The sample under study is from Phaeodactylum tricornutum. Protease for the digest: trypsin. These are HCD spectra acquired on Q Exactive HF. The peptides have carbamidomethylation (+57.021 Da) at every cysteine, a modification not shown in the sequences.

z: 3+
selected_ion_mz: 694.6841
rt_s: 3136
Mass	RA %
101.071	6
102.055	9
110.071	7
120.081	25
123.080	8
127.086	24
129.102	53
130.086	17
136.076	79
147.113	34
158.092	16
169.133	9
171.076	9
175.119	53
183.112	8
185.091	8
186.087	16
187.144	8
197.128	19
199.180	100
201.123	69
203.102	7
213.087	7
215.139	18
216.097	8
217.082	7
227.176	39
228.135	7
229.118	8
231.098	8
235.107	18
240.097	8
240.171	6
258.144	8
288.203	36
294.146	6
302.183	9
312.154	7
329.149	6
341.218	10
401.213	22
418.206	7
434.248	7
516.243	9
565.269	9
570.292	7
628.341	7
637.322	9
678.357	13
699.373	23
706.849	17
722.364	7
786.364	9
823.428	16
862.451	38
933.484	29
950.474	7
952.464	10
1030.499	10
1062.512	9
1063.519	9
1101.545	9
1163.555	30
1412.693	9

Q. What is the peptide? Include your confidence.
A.
#1 LINAGNSPVDASHQIFQDR 99%

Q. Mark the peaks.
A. 101.071 immonium Q; 110.071 immonium H; 120.081 immonium F; 158.092 y1-NH3; 175.119 y1; 199.180 a2; 227.176 b2; 312.154 internal PVD; 341.218 b3; 418.206 y3; 565.269 y4; 678.357 y5; 706.849 y12 2+; 1030.499 y8; 1101.545 y9; 1412.693 y12

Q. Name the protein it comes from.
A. Uncharacterized protein (PHATRDRAFT_42689, B7FP70), residues 339 to 357.

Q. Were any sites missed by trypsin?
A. Count: 0.